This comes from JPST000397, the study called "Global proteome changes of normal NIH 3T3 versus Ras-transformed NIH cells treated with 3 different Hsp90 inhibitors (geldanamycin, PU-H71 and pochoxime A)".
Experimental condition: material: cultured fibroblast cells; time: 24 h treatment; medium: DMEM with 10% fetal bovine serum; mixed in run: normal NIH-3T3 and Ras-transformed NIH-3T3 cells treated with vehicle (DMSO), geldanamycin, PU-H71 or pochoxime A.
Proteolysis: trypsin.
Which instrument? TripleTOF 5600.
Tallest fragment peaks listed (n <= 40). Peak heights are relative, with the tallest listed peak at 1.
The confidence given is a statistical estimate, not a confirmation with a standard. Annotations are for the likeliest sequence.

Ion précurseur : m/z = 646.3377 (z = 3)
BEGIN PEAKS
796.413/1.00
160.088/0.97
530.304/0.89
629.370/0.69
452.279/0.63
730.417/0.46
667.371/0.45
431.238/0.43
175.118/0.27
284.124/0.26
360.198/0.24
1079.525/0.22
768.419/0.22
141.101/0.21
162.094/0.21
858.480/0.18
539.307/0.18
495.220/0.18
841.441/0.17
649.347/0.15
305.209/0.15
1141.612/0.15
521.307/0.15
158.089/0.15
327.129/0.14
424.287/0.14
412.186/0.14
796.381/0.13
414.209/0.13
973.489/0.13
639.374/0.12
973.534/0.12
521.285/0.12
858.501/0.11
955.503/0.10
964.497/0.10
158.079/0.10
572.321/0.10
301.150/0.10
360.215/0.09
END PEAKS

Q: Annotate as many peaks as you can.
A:
* 175.118 = y1
* 360.198 = y3
* 431.238 = y4
* 530.304 = y5
* 629.370 = y6
* 730.417 = y7
* 858.480 = y8
* 973.489 = y9
* 452.279 = b1
* 539.307 = b2
* 667.371 = b3
* 796.413 = b4
* 964.497 = b6
* 1079.525 = b7
* 414.209 = y4-NH3
* 841.441 = y8-NH3
* 955.503 = y9-H2O
* 521.307 = b2-H2O
* 424.287 = a1
* 639.374 = a3
* 768.419 = a4
* 284.124 = internal PAD
* 305.209 = tag ion

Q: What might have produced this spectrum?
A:
- (+304.21)-FSQEPADQTVVAGQR: 0.99

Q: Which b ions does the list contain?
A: b1, b2, b3, b4, b6 and b7.

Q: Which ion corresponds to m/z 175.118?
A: The ion observed at m/z 175.118 is y1. It represents the last residue (R), charge 1+.

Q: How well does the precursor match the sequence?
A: Calculation gives m/z 646.3392, hence an error of -2.3 ppm.